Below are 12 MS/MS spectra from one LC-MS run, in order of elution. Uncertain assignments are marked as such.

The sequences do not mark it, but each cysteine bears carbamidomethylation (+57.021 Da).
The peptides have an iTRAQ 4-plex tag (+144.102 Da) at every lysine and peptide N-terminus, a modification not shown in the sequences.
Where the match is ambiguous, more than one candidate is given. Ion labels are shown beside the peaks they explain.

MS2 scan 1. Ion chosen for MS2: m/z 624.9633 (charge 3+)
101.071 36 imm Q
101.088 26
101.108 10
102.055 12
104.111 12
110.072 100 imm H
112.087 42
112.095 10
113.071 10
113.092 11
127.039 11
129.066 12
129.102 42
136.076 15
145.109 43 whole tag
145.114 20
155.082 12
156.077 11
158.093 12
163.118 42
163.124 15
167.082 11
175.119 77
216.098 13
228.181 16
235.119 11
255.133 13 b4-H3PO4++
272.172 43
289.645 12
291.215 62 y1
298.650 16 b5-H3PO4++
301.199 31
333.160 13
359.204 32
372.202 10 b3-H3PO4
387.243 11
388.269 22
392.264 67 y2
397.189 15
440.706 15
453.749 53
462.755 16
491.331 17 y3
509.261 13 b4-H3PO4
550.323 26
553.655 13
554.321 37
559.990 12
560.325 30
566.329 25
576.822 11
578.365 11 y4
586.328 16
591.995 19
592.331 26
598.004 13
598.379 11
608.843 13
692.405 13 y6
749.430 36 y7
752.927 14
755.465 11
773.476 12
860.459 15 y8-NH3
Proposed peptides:
1) ASS[+79.9663]HSSQSQGGGSVTK (uncertain)
2) AS[+79.9663]SHSSQSQGGGSVTK (uncertain)
Localization is not certain.

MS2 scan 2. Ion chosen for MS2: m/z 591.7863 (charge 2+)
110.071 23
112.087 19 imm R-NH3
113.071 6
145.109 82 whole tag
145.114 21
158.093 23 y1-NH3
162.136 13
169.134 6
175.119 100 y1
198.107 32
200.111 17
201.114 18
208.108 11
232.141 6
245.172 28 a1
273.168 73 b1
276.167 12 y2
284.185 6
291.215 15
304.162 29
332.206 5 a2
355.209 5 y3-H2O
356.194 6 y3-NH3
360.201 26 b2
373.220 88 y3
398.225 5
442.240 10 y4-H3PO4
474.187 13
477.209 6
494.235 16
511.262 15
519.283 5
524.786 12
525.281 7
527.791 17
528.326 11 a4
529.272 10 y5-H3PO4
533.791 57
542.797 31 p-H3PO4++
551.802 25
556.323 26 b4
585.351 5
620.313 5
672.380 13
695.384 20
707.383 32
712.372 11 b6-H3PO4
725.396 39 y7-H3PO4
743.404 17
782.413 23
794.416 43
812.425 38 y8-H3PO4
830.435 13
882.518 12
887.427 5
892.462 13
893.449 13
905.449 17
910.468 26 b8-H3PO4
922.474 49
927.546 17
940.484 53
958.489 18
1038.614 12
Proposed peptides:
1) QSPVSS[+79.9663]PTR (probable)
Calculated monoisotopic mass: 1181.5564 Da | Residues the ladder does not order: P3-V4, S5-S6

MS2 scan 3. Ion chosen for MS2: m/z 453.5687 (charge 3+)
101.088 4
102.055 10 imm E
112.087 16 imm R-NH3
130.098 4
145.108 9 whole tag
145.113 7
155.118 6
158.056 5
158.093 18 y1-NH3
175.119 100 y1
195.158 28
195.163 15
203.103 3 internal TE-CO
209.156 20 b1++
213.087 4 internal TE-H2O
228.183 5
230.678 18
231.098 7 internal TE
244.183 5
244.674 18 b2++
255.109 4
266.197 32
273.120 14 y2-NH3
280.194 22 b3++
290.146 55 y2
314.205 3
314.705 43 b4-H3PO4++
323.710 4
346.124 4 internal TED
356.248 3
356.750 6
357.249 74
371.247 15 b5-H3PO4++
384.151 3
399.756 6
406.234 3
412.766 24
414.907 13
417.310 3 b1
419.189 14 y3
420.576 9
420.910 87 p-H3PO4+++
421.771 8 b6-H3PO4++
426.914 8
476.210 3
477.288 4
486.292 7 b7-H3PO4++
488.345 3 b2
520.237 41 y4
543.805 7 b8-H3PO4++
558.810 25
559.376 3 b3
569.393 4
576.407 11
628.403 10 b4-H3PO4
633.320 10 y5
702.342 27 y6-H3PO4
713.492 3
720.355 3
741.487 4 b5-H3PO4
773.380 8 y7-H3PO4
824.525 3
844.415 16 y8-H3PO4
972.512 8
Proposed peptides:
1) KAAS[+79.9663]LTEDR (secure)
Calculated monoisotopic mass: 1357.6846 Da | Residues the ladder does not order: none

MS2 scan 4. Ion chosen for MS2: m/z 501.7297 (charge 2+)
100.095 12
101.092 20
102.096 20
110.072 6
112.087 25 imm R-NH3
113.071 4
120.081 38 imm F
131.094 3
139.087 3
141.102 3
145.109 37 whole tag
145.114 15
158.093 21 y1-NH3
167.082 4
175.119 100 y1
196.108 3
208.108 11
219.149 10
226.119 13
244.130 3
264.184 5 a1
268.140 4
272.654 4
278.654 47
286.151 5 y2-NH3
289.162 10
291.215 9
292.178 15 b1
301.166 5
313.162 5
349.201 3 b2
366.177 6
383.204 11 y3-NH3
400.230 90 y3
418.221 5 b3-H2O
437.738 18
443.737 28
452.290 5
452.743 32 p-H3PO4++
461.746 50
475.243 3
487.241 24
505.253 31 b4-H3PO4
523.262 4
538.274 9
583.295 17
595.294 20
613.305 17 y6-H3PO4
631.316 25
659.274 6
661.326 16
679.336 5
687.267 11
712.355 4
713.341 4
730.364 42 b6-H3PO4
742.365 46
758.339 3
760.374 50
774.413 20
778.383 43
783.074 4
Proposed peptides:
1) FGSS[+79.9663]PQR (uncertain)
2) FGS[+79.9663]SPQR (uncertain)
Localization is not certain.

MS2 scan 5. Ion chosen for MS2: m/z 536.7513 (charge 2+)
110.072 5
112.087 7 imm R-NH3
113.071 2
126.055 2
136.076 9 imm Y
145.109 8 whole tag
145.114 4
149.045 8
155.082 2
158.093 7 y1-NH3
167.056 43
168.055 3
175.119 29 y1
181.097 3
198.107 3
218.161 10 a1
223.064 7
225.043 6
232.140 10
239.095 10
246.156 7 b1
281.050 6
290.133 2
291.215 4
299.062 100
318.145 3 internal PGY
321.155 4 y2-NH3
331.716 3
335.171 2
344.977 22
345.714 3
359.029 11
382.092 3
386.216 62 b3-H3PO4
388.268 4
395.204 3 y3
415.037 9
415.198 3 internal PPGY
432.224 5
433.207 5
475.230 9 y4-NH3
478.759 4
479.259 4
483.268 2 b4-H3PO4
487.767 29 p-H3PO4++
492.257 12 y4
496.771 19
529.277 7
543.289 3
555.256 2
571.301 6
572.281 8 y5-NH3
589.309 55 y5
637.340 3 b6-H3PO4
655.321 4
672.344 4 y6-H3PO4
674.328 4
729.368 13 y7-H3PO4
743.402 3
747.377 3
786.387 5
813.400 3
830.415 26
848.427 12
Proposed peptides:
1) TGT[+79.9663]PPGYR (secure)
Calculated monoisotopic mass: 1071.4872 Da | Residues the ladder does not order: G2-T3, G6-Y7

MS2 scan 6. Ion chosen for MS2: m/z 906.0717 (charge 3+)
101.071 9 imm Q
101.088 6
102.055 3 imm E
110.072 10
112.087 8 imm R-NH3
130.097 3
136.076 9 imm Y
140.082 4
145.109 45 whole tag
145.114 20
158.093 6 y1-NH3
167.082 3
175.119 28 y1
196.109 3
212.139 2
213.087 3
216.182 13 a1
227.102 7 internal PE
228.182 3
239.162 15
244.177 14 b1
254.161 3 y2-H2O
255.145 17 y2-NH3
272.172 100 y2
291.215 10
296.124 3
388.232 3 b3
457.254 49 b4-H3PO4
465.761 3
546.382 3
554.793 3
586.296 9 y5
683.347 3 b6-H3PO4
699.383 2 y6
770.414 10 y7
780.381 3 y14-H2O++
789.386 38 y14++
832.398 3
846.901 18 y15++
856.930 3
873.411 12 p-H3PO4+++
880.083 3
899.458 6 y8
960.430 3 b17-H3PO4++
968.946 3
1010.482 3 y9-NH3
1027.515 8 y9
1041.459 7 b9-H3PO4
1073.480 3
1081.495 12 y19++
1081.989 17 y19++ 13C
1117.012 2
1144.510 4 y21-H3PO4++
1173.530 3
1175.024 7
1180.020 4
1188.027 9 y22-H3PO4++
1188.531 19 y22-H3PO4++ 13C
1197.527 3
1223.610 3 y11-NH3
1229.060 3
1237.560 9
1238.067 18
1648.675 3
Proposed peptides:
1) VSGS[+79.9663]PEQDDYSSGRQEALGQEPR (secure)
Calculated monoisotopic mass: 2715.1895 Da | Residues the ladder does not order: S2-G3, P5-D8, Y10-R14, G19-E21

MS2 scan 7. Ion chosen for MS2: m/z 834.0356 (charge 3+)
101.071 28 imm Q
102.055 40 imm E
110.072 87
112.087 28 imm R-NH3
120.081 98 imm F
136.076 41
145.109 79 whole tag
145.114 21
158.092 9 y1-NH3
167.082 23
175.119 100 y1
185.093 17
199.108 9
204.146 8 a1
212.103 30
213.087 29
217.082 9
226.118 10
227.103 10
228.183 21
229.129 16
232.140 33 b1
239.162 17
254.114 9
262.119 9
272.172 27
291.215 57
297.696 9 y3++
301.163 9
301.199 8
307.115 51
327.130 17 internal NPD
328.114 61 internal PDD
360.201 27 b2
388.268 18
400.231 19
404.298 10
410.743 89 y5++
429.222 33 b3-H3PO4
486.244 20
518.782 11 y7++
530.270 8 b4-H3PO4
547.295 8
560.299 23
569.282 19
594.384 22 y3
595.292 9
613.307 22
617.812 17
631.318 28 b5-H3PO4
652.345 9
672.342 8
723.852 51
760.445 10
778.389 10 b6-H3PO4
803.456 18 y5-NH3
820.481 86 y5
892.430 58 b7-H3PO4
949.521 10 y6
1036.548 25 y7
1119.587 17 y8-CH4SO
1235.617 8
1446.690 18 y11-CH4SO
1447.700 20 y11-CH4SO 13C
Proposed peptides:
1) SQS[+79.9663]TTFNPDDM[+15.9949]SEPEFKR (favoured)
2) SQST[+79.9663]TFNPDDM[+15.9949]SEPEFKR (outside chance)
3) SQSTT[+79.9663]FNPDDM[+15.9949]SEPEFKR (outside chance)
Localization is not certain.

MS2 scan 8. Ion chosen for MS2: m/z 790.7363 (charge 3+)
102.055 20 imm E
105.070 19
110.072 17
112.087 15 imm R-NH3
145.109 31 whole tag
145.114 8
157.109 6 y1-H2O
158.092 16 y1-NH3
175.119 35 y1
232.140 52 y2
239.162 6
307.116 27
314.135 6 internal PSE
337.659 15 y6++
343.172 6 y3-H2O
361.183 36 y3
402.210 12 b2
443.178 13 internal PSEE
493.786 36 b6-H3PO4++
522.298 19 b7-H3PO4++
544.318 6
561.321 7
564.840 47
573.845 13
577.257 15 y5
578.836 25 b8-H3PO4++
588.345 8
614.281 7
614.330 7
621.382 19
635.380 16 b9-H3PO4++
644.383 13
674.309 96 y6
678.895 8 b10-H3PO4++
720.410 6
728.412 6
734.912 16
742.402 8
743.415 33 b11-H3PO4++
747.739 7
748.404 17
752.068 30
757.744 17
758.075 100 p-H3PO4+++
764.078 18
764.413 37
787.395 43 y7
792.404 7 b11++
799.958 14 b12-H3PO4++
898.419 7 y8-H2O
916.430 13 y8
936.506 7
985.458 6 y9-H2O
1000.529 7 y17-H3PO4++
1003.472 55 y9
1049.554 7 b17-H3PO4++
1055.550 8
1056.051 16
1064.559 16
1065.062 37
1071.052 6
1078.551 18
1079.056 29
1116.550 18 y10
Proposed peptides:
1) QEKRSS[+79.9663]GLISELPSEEGR (favoured)
2) QEKRS[+79.9663]SGLISELPSEEGR (outside chance)
Localization is not certain.

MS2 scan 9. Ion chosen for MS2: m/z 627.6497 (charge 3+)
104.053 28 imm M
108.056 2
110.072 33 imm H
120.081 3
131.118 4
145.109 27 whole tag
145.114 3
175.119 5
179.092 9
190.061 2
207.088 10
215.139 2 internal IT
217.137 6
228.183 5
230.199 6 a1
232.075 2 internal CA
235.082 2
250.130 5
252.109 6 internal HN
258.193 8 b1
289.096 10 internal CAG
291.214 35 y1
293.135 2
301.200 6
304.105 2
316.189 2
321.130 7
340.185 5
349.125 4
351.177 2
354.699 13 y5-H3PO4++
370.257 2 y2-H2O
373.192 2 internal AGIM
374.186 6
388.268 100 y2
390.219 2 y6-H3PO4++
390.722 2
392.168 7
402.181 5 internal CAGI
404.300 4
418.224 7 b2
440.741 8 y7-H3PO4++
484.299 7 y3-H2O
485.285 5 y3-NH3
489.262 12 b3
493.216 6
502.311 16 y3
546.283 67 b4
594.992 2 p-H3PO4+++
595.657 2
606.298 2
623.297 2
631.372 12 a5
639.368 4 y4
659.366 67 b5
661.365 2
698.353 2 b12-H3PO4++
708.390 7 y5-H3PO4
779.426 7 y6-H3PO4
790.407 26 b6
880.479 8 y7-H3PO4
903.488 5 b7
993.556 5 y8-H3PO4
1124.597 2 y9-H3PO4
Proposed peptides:
1) LCAGIMITAS[+79.9663]HNPK (secure)
Calculated monoisotopic mass: 1879.9293 Da | Residues the ladder does not order: T8-S10

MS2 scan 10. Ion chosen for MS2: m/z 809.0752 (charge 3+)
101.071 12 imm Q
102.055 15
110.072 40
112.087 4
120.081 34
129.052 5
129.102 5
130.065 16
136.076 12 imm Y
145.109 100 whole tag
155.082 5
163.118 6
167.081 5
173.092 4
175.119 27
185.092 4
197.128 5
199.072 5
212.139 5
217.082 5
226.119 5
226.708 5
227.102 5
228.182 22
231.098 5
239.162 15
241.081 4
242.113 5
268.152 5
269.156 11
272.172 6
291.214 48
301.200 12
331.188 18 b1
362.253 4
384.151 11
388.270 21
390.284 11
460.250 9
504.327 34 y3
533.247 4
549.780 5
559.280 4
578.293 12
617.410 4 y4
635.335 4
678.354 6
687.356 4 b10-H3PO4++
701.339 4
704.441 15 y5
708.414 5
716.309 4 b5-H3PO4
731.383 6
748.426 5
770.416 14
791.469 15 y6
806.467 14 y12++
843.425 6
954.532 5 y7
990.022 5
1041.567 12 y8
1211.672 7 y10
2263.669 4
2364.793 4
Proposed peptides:
1) WS[+79.9663]SNDKQGLSYSSLKNV (uncertain)
2) WSS[+79.9663]NDKQGLSYSSLKNV (outside chance)
Localization is not certain.

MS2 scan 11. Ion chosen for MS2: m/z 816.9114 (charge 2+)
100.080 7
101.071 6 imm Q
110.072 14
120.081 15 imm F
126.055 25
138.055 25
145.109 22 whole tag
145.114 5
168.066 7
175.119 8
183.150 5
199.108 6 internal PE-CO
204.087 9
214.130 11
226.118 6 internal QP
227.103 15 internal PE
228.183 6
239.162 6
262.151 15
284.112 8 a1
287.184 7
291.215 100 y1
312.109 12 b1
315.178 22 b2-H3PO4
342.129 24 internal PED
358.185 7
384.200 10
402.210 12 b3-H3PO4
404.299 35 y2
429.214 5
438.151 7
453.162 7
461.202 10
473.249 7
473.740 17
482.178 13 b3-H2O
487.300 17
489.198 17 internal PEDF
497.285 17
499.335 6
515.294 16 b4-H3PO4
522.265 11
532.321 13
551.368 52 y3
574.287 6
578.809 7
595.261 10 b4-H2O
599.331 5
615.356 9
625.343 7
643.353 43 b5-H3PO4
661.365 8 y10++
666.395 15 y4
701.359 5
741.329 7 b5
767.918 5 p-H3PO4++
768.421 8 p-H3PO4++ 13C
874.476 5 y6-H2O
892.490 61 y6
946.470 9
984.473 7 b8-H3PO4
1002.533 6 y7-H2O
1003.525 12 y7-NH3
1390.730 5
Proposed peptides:
1) S[+79.9663]TSLQPEDFIK (probable)
Calculated monoisotopic mass: 1631.8051 Da | Residues the ladder does not order: T2-Q5, P6-E7

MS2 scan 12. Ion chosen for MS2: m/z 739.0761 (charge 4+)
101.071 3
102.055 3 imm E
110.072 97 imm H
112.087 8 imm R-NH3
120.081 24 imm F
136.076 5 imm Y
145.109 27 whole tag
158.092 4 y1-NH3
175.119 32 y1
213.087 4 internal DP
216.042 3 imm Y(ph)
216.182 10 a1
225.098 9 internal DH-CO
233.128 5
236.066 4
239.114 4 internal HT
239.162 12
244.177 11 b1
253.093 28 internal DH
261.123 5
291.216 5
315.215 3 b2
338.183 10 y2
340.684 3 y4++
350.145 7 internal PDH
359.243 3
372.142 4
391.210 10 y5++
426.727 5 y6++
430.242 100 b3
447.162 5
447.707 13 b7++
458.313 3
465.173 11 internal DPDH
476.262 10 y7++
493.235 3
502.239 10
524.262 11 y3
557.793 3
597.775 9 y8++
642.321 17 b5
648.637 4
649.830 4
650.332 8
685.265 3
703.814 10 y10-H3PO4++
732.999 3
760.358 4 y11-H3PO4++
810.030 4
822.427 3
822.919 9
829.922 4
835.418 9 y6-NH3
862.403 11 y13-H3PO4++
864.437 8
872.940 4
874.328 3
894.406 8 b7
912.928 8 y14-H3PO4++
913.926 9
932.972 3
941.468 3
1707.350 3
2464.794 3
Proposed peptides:
1) VADPDHDHTGFLT[+79.9663]EY[+79.9663]VATRWYR (secure)
Calculated monoisotopic mass: 2952.2755 Da | Residues the ladder does not order: P4-D5, H6-D7, H8-E14

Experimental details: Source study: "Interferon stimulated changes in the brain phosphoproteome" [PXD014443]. The sample analysed here came from Mus musculus. Conditions of this sample: material: primary astrocytes; extract: singly phosphorylated peptides; fraction: 2. Digestion of the proteins employed trypsin. Data were collected on Q Exactive.